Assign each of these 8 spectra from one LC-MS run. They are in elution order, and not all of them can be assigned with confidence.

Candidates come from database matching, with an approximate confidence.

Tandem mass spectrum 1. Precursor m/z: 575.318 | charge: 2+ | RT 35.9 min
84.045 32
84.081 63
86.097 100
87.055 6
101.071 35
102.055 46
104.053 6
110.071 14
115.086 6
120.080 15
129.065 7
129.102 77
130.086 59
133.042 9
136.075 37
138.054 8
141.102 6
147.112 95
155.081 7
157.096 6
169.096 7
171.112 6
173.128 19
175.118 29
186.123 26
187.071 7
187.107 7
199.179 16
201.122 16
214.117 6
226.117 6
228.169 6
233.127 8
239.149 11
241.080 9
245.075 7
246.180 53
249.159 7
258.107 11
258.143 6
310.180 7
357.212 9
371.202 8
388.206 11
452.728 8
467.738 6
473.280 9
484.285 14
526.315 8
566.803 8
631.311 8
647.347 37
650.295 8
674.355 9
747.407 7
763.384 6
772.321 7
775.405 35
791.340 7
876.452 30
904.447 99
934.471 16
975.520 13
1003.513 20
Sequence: KEVSRFEVR
Probability correct: 0.50
Next best: none of these (confidence 0.50)
Fragment ions: 84.045 Imm-E-H2O | 84.081 Imm-K-NH3 | 102.055 Imm-E | 120.080 Imm-F | 175.118 y1 | 258.143 b2 | 357.212 b3 | 566.803 p-NH3²⁺ | 747.407 b6 | 876.452 b7 | 975.520 b8

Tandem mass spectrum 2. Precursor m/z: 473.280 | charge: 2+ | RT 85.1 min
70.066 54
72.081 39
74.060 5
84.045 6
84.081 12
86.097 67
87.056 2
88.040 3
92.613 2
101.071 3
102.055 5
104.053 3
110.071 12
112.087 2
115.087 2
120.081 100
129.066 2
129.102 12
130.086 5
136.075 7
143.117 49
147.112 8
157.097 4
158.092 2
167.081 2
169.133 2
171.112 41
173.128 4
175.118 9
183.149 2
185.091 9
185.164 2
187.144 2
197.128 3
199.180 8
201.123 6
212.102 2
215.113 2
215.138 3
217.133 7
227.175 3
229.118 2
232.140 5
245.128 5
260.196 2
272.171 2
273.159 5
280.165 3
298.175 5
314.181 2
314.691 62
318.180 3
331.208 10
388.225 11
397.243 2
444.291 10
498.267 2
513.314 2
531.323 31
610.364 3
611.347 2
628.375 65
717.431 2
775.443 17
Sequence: no confident match

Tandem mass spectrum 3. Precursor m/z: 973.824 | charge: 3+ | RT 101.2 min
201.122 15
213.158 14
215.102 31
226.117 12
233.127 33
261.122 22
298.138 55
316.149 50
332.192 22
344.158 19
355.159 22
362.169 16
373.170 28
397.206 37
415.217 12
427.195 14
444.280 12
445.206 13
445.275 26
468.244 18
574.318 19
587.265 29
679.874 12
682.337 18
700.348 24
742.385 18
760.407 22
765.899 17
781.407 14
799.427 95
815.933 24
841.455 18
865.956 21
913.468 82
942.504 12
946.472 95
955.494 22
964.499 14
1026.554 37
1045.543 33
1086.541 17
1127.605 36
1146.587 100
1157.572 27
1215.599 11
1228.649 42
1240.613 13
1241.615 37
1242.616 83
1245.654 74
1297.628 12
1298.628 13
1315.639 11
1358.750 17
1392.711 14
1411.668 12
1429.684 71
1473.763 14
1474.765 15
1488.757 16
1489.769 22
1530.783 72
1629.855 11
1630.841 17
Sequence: unknown
Several fragments fit a peptide of similar m/z: IVQTYHVNMAGTNPYTTINPQEINAK, charge 3, m/z 973.16; its peaks: 213.158 b2 | 332.192 y3 | 445.275 y4 | 574.318 y5 | 742.385 b6 | 799.427 y7 | 841.455 b7 | 913.468 y8 | 955.494 b8 | 1026.554 y9 | 1086.541 b9 | 1127.605 y10 | 1157.572 b10 | 1228.649 y11 | 1315.639 b12 | 1429.684 b13

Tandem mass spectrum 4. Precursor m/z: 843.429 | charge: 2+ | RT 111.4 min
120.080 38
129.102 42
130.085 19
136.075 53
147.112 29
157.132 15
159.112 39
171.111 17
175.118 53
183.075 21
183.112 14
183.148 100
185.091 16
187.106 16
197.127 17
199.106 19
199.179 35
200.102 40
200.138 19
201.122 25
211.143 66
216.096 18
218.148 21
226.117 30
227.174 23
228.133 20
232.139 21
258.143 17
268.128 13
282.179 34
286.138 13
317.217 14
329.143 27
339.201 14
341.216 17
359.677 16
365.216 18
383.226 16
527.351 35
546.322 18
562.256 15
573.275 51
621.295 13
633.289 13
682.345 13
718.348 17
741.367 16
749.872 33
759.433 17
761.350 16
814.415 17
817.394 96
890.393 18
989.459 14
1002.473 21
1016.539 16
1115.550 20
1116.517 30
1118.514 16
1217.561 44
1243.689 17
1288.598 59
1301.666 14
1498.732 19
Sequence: no confident match

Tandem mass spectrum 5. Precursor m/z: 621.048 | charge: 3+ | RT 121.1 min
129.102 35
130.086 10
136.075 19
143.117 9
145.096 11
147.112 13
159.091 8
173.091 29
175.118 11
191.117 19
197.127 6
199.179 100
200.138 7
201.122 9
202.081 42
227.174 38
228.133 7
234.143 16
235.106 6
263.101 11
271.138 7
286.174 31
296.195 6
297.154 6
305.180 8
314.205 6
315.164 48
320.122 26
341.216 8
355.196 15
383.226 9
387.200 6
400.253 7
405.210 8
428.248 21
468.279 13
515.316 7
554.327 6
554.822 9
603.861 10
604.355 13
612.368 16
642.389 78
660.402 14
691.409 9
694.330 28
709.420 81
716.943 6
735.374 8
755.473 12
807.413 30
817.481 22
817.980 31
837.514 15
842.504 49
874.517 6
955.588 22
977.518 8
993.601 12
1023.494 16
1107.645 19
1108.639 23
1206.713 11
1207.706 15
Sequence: no reliable match

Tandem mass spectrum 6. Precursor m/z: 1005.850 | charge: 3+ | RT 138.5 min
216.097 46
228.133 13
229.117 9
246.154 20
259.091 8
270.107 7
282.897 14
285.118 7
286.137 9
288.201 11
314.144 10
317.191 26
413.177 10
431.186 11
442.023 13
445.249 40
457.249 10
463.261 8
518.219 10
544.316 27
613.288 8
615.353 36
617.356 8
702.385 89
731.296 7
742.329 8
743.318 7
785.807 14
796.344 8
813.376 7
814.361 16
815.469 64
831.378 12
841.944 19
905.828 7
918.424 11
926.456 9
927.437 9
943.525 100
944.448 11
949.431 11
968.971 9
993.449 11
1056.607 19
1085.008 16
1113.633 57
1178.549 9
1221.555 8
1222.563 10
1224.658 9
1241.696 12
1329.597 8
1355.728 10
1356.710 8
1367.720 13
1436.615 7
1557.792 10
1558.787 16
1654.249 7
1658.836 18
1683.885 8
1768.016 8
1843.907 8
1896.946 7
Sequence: not identified
Several fragments fit a peptide of similar m/z: SQNTSLEAIVQNATSDNQGIQLSAVQAAR, charge 3, m/z 1005.51; its peaks: 216.097 b2 | 246.154 y2 | 317.191 y3 | 431.186 b4 | 445.249 y4 | 518.219 b5 | 615.353 y6 | 702.385 y7 | 815.469 y8 | 943.525 y9 | 1113.633 y11 | 1241.696 y12 | 1557.792 y15 | 1658.836 y16

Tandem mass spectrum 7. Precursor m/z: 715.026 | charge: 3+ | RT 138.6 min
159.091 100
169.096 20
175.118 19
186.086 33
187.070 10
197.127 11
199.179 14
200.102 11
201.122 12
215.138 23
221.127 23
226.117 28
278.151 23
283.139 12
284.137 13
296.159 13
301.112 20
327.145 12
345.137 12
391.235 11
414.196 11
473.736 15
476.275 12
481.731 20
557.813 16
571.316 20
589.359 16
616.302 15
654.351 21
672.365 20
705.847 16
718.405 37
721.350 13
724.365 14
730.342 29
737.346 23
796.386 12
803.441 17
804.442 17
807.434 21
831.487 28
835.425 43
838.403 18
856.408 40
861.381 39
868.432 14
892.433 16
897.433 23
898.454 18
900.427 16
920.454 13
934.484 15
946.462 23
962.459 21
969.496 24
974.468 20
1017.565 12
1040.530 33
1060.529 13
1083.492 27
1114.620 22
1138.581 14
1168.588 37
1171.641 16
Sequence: no reliable match

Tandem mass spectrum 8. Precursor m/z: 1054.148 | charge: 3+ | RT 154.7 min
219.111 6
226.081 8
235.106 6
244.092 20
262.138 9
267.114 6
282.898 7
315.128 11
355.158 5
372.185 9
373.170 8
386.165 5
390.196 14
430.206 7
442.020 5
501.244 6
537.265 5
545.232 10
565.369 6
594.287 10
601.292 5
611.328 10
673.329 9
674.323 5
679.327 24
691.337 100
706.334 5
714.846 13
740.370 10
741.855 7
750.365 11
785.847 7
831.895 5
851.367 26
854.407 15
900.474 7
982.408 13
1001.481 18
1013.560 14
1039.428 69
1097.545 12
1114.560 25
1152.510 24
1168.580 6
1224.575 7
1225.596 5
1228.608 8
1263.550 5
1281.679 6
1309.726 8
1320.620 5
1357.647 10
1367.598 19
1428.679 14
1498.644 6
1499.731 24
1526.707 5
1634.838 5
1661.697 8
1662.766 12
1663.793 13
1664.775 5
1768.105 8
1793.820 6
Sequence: unidentified

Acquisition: The sample was taken from Sparus aurata. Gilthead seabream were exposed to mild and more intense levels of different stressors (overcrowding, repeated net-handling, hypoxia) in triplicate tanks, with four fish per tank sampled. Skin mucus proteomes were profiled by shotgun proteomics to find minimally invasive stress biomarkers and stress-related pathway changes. Experimental condition: material: skin mucus; treatment: hypoxia. Digestion protease: trypsin. Acquisition was done on Q Exactive.